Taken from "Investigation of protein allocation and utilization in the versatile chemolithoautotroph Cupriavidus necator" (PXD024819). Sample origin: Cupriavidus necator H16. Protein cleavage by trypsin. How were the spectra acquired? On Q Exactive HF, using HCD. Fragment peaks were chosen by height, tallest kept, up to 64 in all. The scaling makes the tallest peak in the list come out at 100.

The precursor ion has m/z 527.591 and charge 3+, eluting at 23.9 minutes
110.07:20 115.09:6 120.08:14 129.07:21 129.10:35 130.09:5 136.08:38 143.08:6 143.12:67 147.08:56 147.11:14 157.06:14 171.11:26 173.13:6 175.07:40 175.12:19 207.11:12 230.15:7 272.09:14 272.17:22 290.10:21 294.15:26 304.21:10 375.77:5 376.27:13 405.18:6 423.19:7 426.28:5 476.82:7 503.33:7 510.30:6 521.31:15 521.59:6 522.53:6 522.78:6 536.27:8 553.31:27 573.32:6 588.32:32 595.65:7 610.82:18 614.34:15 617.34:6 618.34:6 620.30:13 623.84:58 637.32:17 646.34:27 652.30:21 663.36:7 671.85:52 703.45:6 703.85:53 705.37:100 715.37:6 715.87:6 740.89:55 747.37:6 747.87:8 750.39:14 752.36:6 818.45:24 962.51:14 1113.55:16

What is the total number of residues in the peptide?
15 residues in total.

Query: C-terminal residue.
Lysine, i.e. K.

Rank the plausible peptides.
{"SSDADGRGVVTIEM[+15.9949]K": "almost certain, 99%"}

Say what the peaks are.
  129.10 y1-H2O
  130.09 y1-NH3
  147.08 a2
  147.11 y1
  157.06 b2-H2O
  175.07 b2
  230.15 y2-CH4SO
  272.09 b3-H2O
  290.10 b3
  294.15 y2
  405.18 y3-H2O
  423.19 y3
  521.31 y10-CH4SO^2
  521.59 prec-H2O^3
  536.27 y4
  553.31 y10^2
  573.32 y5-CH4SO
  610.82 y11^2
  614.34 y12-CH4SO^2
  620.30 y5-NH3
  637.32 y5
  646.34 y12^2
  671.85 y13-CH4SO^2
  703.85 y13^2
  715.37 y14-CH4SO^2
  715.87 y14-CH4SO^2 iso1
  747.37 y14^2
  747.87 y14^2 iso1

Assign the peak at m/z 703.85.
What appears at m/z 703.85 is y13^2, namely the last 13 residues (DADGRGVVTIEMK), charge 2+.

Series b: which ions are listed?
b2 and b3.

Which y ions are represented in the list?
y1, y2, y3, y4, y5, y10, y11, y12, y13 and y14.